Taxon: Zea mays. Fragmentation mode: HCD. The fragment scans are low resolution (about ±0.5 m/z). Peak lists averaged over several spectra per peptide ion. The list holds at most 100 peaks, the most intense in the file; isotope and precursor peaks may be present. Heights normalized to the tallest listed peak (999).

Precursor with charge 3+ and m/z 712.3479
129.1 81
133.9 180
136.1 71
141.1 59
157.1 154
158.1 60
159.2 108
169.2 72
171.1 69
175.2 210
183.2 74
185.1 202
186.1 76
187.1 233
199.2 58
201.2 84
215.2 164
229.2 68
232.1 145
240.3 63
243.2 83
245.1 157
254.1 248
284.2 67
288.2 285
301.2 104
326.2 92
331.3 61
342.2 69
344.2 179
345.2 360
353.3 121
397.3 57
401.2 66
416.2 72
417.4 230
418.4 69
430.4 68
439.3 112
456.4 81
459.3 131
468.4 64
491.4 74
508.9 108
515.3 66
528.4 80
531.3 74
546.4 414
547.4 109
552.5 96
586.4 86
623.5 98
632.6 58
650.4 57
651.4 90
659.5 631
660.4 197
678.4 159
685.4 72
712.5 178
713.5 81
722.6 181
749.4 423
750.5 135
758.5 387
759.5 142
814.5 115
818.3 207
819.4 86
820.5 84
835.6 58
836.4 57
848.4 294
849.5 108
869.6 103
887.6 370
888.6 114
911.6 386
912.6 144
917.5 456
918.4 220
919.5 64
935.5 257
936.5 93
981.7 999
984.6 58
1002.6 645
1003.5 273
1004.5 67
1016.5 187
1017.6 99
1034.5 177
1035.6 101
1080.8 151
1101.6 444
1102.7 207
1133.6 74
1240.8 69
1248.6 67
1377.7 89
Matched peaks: 1002.6 [y_8], 659.5 [y_5], 917.5 [b_8-H2O], 1101.6 [y_9], 749.4 [b_6], 546.4 [y_4], 758.5 [y_6], 887.6 [y_7], 848.4 [b_7], 288.2 [y_2], 1003.5 [y_8 isotope], 935.5 [b_8], 417.4 [y_3], 918.4 [b_8-H2O isotope], 175.2 [y_1], 1102.7 [y_9 isotope], 660.4 [y_5 isotope], 1016.5 [b_9-H2O], 1034.5 [b_9], 678.4 [b_5], 759.5 [y_6 isotope], 750.5 [b_6 isotope], 888.6 [y_7 isotope], 547.4 [y_4 isotope], 849.5 [b_7 isotope], 508.9 [b_9-H2O++], 301.2 [b_2], 1035.6 [b_9 isotope], 1017.6 [b_9-H2O isotope], 936.5 [b_8 isotope], 1377.7 [b_12], 531.3 [b_4], 1133.6 [b_10], 416.2 [b_3], 418.4 [y_3 isotope], 1248.6 [b_11], 468.4 [b_8++], 984.6 [y_8-H2O], 650.4 [a_5]
Best hit: YHDDFAVSVVDEVLEEIR (99%)
PTMs: none
Chemical formula: C95H143N23O33
Bonds covered: 16 of 17
Order not fixed by the main ion series: Y1-H2